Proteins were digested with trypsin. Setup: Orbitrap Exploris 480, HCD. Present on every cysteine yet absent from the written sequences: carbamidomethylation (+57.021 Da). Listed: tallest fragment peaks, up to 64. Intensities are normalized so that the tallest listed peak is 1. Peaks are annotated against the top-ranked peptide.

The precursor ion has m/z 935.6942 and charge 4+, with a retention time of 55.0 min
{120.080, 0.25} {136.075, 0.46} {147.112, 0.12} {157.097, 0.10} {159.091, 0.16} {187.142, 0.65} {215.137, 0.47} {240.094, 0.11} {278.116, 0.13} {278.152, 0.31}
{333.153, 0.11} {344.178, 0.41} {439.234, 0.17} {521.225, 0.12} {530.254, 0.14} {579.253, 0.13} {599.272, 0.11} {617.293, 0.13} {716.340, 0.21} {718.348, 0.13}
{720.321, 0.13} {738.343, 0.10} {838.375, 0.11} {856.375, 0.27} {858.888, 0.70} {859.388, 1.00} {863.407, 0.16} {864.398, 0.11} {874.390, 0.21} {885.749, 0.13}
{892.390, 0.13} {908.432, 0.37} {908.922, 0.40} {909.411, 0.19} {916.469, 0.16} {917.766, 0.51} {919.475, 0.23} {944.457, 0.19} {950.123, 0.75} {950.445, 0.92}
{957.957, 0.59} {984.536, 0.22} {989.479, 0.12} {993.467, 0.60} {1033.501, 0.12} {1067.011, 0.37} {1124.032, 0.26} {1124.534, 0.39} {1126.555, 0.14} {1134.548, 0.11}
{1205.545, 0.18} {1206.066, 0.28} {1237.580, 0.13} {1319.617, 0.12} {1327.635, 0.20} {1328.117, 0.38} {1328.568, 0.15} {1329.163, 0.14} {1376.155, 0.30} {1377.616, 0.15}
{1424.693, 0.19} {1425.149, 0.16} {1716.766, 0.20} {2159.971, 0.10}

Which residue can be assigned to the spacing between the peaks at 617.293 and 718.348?
Delta = 101.055; match: threonine (T) (residue mass 101.048).

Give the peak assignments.
120.08 -> immonium F, 136.08 -> immonium Y, 147.11 -> y1, 159.09 -> immonium W, 187.14 -> a2, 215.14 -> b2, 278.15 -> y2, 333.15 -> internal NFA, 344.18 -> b3, 439.23 -> internal PPPF, 530.25 -> b4, 579.25 -> y4, 599.27 -> b5-H2O, 617.29 -> b5, 716.34 -> internal PPPFYN, 718.35 -> b6, 858.89 -> y13 2+, 859.39 -> y13 2+ iso1, 874.39 -> b8-H2O, 892.39 -> b8, 908.43 -> y14 2+, 917.77 -> y22 3+, 950.12 -> y23 3+, 957.96 -> y15 2+, 993.47 -> y16 2+, 1067.01 -> y17 2+, 1124.03 -> y18 2+, 1124.53 -> y18 2+ iso1, 1205.55 -> y19 2+, 1327.64 -> y21 2+, 1376.16 -> y22 2+, 1424.69 -> y23 2+, 1716.77 -> y13

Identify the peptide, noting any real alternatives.
TLEWSTSSPPPFYNFAVVPQIHDRDEFWDMK
Conf.: 99%

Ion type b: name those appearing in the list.
b2, b3, b4, b5, b6 and b8.

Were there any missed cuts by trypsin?
The number of missed sites is 1: after R24.

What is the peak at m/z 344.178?
The ion b3 accounts for m/z 344.178: the first 3 residues (TLE), charge 1+.

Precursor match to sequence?
Calculated m/z: 935.6936; error: +0.6 ppm.